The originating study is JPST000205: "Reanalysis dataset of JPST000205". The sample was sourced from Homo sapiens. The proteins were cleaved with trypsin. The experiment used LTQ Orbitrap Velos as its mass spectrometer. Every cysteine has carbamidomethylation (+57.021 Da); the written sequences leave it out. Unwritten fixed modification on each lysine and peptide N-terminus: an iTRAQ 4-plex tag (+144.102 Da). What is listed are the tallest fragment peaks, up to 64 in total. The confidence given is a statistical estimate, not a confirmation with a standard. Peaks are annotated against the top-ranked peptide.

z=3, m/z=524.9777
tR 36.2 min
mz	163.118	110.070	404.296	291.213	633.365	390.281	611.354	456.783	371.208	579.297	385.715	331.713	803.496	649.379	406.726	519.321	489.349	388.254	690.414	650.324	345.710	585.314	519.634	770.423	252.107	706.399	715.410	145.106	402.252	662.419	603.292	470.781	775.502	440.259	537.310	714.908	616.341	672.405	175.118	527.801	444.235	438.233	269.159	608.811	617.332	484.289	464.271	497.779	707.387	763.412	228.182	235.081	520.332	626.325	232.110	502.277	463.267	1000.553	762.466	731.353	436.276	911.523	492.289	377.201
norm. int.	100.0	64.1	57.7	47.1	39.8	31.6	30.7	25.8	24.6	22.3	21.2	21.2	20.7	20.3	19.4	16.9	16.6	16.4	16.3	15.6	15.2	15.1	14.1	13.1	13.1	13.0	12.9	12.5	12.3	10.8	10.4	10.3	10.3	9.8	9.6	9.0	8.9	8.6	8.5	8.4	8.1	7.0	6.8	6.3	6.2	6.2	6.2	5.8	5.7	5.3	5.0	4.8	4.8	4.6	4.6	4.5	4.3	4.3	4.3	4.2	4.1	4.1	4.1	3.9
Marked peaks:
  291.213 y1
  404.296 y2
  519.321 y3
  633.365 y4
  770.423 y5
  385.715 y5(2+)
  690.414 b3
  345.710 b3(2+)
  803.496 b4
  402.252 b4(2+)
  470.781 b5(2+)
  527.801 b6(2+)
  585.314 b7(2+)
  616.341 y4-NH3
  377.201 y5-NH3(2+)
  672.405 b3-H2O
  662.419 a3
  775.502 a4
  110.070 imm. H
Proposed peptide: KSWLHNDLK
Confidence: 99%
Alternative assignments: none close
Modified residues: only the fixed ones
Molecular formula: C64[13C]9H117N18[15N]3O17
Calculated mass: 1571.9149 Da
Error: -2.3 ppm
Bonds covered: 6 of 8
Protein: NADH-ubiquinone oxidoreductase 75 kDa subunit, mitochondrial (NDUFS1, P28331)
Measured neutral mass: 1571.911 Da
Stretches of unproven order: K1-W3